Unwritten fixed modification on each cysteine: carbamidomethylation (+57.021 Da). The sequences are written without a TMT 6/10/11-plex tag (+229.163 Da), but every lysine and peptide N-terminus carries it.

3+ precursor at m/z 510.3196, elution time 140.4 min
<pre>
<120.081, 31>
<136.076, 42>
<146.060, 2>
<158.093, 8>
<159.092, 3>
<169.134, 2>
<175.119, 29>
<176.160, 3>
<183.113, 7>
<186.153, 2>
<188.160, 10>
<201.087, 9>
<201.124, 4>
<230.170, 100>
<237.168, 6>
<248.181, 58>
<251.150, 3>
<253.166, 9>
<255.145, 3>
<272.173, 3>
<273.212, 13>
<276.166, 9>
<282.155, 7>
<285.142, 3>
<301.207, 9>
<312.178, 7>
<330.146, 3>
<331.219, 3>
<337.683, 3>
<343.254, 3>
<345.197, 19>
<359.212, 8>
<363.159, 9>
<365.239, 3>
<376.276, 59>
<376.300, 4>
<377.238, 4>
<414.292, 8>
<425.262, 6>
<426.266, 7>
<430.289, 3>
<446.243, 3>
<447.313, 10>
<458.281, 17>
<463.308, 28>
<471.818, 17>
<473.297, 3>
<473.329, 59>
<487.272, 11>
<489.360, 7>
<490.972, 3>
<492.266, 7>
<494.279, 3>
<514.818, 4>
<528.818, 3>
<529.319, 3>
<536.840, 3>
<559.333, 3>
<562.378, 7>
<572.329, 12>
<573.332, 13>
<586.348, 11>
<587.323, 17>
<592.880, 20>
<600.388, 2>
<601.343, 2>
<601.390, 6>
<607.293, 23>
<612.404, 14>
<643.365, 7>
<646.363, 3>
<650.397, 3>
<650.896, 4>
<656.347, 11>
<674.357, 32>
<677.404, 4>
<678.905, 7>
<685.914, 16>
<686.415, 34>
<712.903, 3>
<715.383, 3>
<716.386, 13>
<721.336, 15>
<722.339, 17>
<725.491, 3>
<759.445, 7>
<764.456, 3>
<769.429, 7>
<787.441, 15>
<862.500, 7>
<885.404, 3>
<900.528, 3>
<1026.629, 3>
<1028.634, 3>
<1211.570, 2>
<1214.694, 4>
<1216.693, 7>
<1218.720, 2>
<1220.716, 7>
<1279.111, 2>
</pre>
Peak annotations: tag ion = 230.170, y2++ = 237.168, b1 = 345.197, y1 = 376.276, a2 = 430.289, b2 = 458.281, y6-NH3++ = 463.308, y6++ = 471.818, y2 = 473.329, b7++ = 528.818, b7++ M+1 = 529.319, a3 = 559.333, b3 = 587.323, y8++ = 592.880, y3-NH3 = 612.404, a4 = 646.363, b4-H2O = 656.347, b4 = 674.357, y4-NH3 = 725.491, a5 = 759.445, b5-H2O = 769.429, b5 = 787.441, b6 = 900.528
Assignment: DLESIIRPK (99%)
Mods: only the fixed ones
Elemental formula: C63[13C]8H123N15[15N]2O19
Matched intensity: 41%
Source protein: tRNA-queuosine alpha-mannosyltransferase (GTDC1, Q4AE62)
Precursor neutral mass: 1527.937 Da
Probably mixed in: FDDNYAFLHR [z=3] - y1 = 175.119, y2 = 312.178, y3 = 425.262, b2 = 492.266, y4 = 572.329, b3 = 607.293, y5 = 643.365, b4 = 721.336

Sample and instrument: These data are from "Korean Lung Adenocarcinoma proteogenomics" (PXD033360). The material is from Homo sapiens. Enzymatic digestion was performed using trypsin. Fragmentation: HCD; instrument: Q Exactive.